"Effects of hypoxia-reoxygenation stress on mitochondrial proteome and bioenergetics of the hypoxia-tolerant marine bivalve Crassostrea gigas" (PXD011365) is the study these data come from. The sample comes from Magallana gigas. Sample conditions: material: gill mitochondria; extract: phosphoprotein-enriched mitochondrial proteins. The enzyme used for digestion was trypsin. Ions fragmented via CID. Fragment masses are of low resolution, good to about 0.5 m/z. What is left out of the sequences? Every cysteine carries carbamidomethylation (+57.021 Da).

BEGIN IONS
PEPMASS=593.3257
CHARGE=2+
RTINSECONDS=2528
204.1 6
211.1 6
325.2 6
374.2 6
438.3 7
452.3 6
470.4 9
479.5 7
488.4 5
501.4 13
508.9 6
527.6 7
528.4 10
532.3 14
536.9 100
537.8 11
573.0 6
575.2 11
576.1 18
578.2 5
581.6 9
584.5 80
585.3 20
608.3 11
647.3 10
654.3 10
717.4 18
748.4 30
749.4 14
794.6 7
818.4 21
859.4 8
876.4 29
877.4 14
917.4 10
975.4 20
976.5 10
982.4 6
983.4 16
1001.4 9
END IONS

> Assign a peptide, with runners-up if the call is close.
LPVQTDSQGLK
Confidence: almost certain

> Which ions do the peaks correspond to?
ion	m/z
y(10) 2+	536.9
parent-H2O 2+	584.5
y(7)	748.4
y(8)	876.4
y(9)	975.4
y(7) isotope	749.4
y(8) isotope	877.4
y(5)	532.3
y(9) isotope	976.5
y(6)	647.3
b(6)	654.3
y(8)-NH3	859.4
b(4)	438.3
b(2)	211.1
y(9) 2+	488.4

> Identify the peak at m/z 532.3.
mz=532.3; ion=y(5); description=the last 5 residues (SQGLK), charge 1+

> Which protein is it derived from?
Agmatinase, mitochondrial (CGI_10012293, K1Q8V9), residues 44 to 54; the same sequence is also encoded elsewhere (other genes: 1).